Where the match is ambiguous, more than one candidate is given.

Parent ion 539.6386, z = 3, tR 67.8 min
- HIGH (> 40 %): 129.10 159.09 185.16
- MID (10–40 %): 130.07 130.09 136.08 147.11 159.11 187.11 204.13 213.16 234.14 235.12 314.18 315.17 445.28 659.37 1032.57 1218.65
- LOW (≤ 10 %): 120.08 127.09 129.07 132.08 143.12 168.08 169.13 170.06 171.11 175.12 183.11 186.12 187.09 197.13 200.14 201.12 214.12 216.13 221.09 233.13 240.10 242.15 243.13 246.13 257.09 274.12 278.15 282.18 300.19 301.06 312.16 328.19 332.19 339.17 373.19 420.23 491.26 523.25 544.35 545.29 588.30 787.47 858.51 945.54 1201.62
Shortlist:
1. VISVWSSAKDVIQGK (secure, 99%)
Mods: none | Formula: C73H121N19O22 | Calculated monoisotopic mass: 1615.8934 Da | Precursor error: +0.4 ppm | Matched intensity: 67% | Cleavages seen: 13 of 14 | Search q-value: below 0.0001 | Protein: DNA-directed RNA polymerase subunit beta' (rpoC, A0A0B6AHY8) | Location: 701-715 | Organism: Priestia megaterium
Marked peaks: 129.10 y1-H2O, 130.09 y1-NH3, 147.11 y1, 159.09 immonium W, 183.11 int IS-H2O, 185.16 a2, 186.12 y2-H2O, 187.11 y2-NH3, 200.14 int AK, 201.12 int IS, 204.13 y2, 213.16 b2, 242.15 int IQ, 246.13 int WS-CO, 274.12 int WS, 282.18 b3-H2O, 300.19 b3, 314.18 y3-H2O, 315.17 y3-NH3, 328.19 int DVI, 332.19 y3, 373.19 int SVW, 445.28 y4, 544.35 y5, 659.37 y6, 787.47 y7, 858.51 y8, 945.54 y9, 1032.57 y10, 1201.62 y11-NH3, 1218.65 y11

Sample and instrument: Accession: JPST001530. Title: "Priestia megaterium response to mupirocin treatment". Derived from Priestia megaterium NBRC 15308 = ATCC 14581. Recorded for this sample: strain: NBRC 15308 (ATCC 14581). Digestion enzyme: trypsin. Spectra were acquired on Q Exactive.